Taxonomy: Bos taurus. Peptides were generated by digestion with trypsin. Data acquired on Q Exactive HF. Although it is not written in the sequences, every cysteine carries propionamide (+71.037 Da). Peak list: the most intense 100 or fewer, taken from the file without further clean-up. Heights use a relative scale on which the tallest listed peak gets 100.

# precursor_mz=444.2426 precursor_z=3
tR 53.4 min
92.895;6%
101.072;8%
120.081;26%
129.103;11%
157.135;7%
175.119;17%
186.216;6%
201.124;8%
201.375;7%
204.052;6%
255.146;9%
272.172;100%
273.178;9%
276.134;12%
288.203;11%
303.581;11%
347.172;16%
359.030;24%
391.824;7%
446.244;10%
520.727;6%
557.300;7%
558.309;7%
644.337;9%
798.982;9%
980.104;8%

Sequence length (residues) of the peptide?
The peptide is 12 residues long.

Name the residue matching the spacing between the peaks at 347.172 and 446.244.
The two peaks differ by 99.072; this matches valine (V), residue mass 99.068.

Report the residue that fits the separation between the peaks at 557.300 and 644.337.
The match is serine (S): gap 87.037, residue mass 87.032.

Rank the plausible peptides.
FQAVQISGLDPR, 99%

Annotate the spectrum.
175.119 y1
272.172 y2
557.300 y5
644.337 y6
276.134 b2
347.172 b3
446.244 b4
255.146 y2-NH3
201.124 int IS
101.072 immonium Q
120.081 immonium F
273.178 y2 isotope